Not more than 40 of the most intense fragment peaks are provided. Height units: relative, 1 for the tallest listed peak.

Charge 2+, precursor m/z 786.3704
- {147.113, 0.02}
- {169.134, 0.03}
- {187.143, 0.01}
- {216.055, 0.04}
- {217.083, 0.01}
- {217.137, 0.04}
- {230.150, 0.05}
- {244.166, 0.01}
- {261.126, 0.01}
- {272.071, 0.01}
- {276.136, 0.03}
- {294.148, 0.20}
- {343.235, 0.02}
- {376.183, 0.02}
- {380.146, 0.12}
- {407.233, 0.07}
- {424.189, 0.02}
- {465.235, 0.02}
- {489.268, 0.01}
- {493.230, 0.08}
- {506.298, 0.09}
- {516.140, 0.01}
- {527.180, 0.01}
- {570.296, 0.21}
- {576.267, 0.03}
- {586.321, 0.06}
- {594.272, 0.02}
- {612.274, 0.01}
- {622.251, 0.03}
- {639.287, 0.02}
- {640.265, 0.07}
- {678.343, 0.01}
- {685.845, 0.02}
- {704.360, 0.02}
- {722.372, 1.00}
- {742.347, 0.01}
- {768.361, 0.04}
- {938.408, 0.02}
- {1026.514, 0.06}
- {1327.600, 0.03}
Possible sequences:
#1 LMGDEPDLDPDINK: 90%
PTMs: none
Elemental formula: C66H106N16O26S
Theoretical neutral mass: 1570.7185 Da
Bond coverage: 6 of 13
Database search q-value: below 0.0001
Order not fixed by the main ion series: L1-M2, G3-E5, D7-D9, D11-N13
Fragment annotation:
- {147.113, 0.02} "y1"
- {169.134, 0.03} "?"
- {187.143, 0.01} "?"
- {216.055, 0.04} "?"
- {217.083, 0.01} "?"
- {217.137, 0.04} "a2"
- {230.150, 0.05} "?"
- {244.166, 0.01} "?"
- {261.126, 0.01} "?"
- {272.071, 0.01} "?"
- {276.136, 0.03} "?"
- {294.148, 0.20} "?"
- {343.235, 0.02} "?"
- {376.183, 0.02} "?"
- {380.146, 0.12} "?"
- {407.233, 0.07} "?"
- {424.189, 0.02} "?"
- {465.235, 0.02} "y8++"
- {489.268, 0.01} "y4"
- {493.230, 0.08} "?"
- {506.298, 0.09} "?"
- {516.140, 0.01} "?"
- {527.180, 0.01} "?"
- {570.296, 0.21} "?"
- {576.267, 0.03} "?"
- {586.321, 0.06} "y5"
- {594.272, 0.02} "?"
- {612.274, 0.01} "?"
- {622.251, 0.03} "?"
- {639.287, 0.02} "?"
- {640.265, 0.07} "?"
- {678.343, 0.01} "?"
- {685.845, 0.02} "?"
- {704.360, 0.02} "?"
- {722.372, 1.00} "?"
- {742.347, 0.01} "?"
- {768.361, 0.04} "?"
- {938.408, 0.02} "?"
- {1026.514, 0.06} "y9"
- {1327.600, 0.03} "y12"

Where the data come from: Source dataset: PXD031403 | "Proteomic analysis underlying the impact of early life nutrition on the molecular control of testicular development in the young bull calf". This one is from Bos taurus. Conditions of this sample: material: testes parenchyma. Digest: trypsin. How were the spectra acquired? On Q Exactive, using HCD.